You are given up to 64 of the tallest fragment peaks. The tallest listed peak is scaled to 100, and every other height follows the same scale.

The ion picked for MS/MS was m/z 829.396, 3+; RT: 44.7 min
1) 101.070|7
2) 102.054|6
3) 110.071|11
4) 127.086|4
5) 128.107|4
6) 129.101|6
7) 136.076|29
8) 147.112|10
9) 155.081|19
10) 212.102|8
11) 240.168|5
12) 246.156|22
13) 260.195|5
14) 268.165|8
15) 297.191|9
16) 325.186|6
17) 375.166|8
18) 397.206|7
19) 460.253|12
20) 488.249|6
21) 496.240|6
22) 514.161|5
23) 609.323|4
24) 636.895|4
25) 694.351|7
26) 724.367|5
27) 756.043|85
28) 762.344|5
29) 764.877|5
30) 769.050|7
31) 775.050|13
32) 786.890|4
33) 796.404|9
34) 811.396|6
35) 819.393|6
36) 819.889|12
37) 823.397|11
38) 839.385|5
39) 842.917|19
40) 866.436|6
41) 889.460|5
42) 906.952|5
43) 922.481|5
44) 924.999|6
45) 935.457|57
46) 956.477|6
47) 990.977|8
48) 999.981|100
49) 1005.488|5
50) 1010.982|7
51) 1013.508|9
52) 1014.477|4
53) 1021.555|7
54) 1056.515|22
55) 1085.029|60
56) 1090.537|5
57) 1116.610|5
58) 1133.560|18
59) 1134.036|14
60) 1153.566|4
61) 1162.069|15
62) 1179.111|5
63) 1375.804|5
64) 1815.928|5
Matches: {"YGPGIEGQGVFREATTEFSVDAR": 0.90}
Molecular formula: C109H164N30O37; Monoisotopic mass: 2485.1874 Da; Intensity explained: 72%; Taxon: Homo sapiens
Peak assignments:
101.070  imm. Q
102.054  imm. E
127.086  GP-CO internal
136.076  imm. Y
155.081  GP internal
212.102  GPG internal
246.156  y2
268.165  PGI internal
325.186  GPGI internal
375.166  b4
397.206  PGIE internal
460.253  y4
488.249  b5
694.351  y6
756.043  y21^3+
764.877  y13^2+
775.050  y22^3+
823.397  y7
842.917  y15^2+
906.952  y16^2+
935.457  y17^2+
990.977  y18-H2O^2+
999.981  y18^2+
1056.515  y19^2+
1085.029  y20^2+
1133.560  y21^2+
1153.566  y22-NH3^2+
1162.069  y22^2+

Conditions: Sample origin: Homo sapiens. The method of fragmentation was HCD.